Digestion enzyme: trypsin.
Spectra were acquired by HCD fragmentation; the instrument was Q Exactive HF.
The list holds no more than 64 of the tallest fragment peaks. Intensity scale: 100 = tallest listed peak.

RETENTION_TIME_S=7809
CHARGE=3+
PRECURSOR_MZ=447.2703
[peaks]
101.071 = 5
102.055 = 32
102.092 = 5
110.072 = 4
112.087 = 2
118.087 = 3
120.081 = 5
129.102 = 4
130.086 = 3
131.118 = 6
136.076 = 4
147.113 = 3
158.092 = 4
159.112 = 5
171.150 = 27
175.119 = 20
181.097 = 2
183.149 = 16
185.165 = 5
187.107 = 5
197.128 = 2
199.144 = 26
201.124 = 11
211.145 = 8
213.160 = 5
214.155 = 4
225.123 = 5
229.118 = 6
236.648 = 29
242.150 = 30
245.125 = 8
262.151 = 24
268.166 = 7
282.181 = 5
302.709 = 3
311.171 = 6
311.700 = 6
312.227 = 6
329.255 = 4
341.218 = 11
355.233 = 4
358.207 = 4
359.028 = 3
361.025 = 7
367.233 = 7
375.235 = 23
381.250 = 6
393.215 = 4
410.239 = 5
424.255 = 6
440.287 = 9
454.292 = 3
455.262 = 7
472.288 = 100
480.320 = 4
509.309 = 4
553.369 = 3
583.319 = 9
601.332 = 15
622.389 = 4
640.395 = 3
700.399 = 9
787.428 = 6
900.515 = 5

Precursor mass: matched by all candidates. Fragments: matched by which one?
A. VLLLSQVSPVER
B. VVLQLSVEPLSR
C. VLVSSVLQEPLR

Pick B, VVLQLSVEPLSR. Matched b and y fragment ions: 2 for A, 13 for B and 3 for C.

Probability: 99%
Assigned peaks: 101.071 immonium Q, 102.055 immonium E, 112.087 immonium R-NH3, 158.092 y1-NH3, 159.112 internal-SV-CO, 171.150 a2, 175.119 y1, 183.149 internal-PL-CO, 185.165 internal-VL-CO, 187.107 internal-SV, 199.144 b2, 201.124 internal-LS, 211.145 internal-PL, 213.160 internal-VL, 214.155 internal-LQ-CO, 229.118 internal-VE, 236.648 y4++, 242.150 internal-LQ, 245.125 y2-NH3, 262.151 y2, 312.227 b3, 341.218 internal-VLQ, 355.233 internal-LQL, 358.207 y3-NH3, 375.235 y3, 440.287 b4, 455.262 y4-NH3, 472.288 y4, 553.369 b5, 583.319 y5-H2O, 601.332 y5, 622.389 b6-H2O, 700.399 y6, 787.428 y7, 900.515 y8